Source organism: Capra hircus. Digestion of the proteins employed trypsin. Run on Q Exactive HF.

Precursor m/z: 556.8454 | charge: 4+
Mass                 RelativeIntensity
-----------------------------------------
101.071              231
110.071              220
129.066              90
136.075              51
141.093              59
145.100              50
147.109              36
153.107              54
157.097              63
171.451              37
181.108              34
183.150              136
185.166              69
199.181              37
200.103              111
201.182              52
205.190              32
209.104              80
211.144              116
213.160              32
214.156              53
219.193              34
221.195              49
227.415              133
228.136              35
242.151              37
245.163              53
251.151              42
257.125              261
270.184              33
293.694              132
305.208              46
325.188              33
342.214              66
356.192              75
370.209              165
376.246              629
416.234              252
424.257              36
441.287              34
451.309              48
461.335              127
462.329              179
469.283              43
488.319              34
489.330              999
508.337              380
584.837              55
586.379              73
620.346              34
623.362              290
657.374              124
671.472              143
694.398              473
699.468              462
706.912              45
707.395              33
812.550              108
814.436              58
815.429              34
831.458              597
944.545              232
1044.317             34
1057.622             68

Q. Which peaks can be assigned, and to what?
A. y_1 at 451.31 | y_2 at 623.36 | y_3 at 694.40 | y_4 at 831.46 | y_4++ at 416.23 | y_5 at 944.55 | y_6 at 1057.62 | y_9++ at 657.37 | y_10++ at 706.91 | b_1 at 376.25 | b_2 at 489.33 | b_3 at 586.38 | b_4 at 699.47 | b_5 at 812.55 | y_4-NH3 at 814.44 | y_7-NH3++ at 584.84 | y_8-NH3++ at 620.35 | a_2 at 461.34 | a_4 at 671.47 | GA internal at 129.07 | VG internal at 157.10 | HA-CO internal at 181.11 | LP-CO internal at 183.15 | AQ internal at 200.10 | HA internal at 209.10 | LP internal at 211.14 | IV internal at 213.16 | QL-CO internal at 214.16 | QL internal at 242.15 | IH internal at 251.15 | GAQ internal at 257.13 | VGAQ internal at 356.19 | GAQL internal at 370.21 | Q immonium at 101.07 | H immonium at 110.07 | whole tag at 305.21

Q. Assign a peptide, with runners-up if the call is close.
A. (itraq8)-ALPLIVGAQLIHAD(cam)K(itraq8) [0.90]

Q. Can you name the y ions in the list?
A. y1, y2, y3, y4, y5, y6, y9 and y10.